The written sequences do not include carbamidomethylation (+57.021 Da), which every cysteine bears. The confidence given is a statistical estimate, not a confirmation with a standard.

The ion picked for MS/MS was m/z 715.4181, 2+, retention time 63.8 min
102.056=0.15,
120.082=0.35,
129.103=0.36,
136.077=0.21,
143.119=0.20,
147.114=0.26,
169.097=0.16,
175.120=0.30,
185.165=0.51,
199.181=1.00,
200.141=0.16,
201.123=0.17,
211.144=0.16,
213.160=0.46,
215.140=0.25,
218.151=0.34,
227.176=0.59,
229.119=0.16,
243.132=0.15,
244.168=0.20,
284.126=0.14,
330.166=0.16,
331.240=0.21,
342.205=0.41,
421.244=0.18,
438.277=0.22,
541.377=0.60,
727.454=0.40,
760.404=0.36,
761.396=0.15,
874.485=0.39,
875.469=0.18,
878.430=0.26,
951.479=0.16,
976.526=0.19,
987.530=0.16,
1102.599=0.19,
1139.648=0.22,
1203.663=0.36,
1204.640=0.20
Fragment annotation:
147.11  y1 +K
218.15  y2 +A
331.24  y3 +I
541.38  y5 +PI
727.45  y6 +W
874.49  y7 +M[+15.9949]
1102.60  y9 +DI
1203.66  y10 +T
227.18  b2 +IL
129.10  y1-H2O
200.14  y2-H2O
201.12  y2-NH3
1139.65  y10-CH4SO
199.18  a2
330.17  int. LTD
Assignment: ILTDIM[+15.9949]WPIIAK
Conf.: 0.99
PTMs: oxidation on M6; Elemental formula: C68H112N14O17S; Calculated mass: 1428.8051 Da; Mass error: +11.6 ppm; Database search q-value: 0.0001; Source protein: Bifunctional coenzyme A synthase (COASY, Q13057); Location: 439-450; Protein's organism: Homo sapiens

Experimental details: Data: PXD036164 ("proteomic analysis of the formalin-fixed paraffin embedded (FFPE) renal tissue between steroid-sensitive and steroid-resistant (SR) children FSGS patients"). The sample material stems from Homo sapiens. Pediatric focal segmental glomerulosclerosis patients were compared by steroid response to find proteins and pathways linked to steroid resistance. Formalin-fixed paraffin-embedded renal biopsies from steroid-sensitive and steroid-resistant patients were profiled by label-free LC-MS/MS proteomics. The sample: material: kidney biopsy, formalin-fixed paraffin-embedded; clinical group: focal segmental glomerulosclerosis (children). The proteins were cleaved with trypsin. For these measurements the instrument was Q Exactive HF and fragmentation was done by HCD.